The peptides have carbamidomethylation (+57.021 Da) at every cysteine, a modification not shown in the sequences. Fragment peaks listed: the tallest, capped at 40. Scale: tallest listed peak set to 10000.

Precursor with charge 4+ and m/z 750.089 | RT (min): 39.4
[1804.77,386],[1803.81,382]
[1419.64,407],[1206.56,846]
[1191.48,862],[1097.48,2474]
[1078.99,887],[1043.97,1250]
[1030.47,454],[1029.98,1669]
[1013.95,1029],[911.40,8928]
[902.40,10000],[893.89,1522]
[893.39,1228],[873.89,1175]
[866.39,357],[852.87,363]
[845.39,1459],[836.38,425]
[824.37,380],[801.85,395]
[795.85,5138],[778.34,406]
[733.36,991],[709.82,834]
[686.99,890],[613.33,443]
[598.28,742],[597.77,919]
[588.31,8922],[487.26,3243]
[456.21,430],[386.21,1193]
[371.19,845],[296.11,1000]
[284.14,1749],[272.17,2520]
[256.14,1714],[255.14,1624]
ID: AGLEKNYCRNPDGDVGGPWCYTTNPR
Conf.: 0.99
Mods: only the fixed ones; Chemical formula: C127H189N39O42S2; Theoretical neutral mass: 2996.3294 Da; Explained intensity: 85%; Bond coverage: 14 of 25; Protein match: Plasminogen (PLG, P00747); Protein positions: 524-549; Protein's organism: Homo sapiens; Neutral mass: 2996.327 Da
Interpreted peaks: {"272.17": "y2", "386.21": "y3", "487.26": "y4", "588.31": "y5", "911.40": "y7", "456.21": "y7++", "1097.48": "y8", "597.77": "y9++", "371.19": "b4", "613.33": "b6", "1206.56": "b10", "709.82": "b12++", "795.85": "b14++", "845.39": "b15++", "873.89": "b16++", "1803.81": "b17", "902.40": "b17++", "1043.97": "b19++", "255.14": "y2-NH3", "733.36": "y6-H2O", "893.39": "y7-H2O", "836.38": "b15-H2O++", "893.89": "b17-NH3++", "256.14": "internal-PW-CO", "284.14": "internal-PW"}

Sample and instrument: Source organism: Homo sapiens. Recorded for this sample: material: urine; method: MStern blot, Q Exactive, 75 min gradient, DDA. The digestion used trypsin. The fragments were produced by HCD.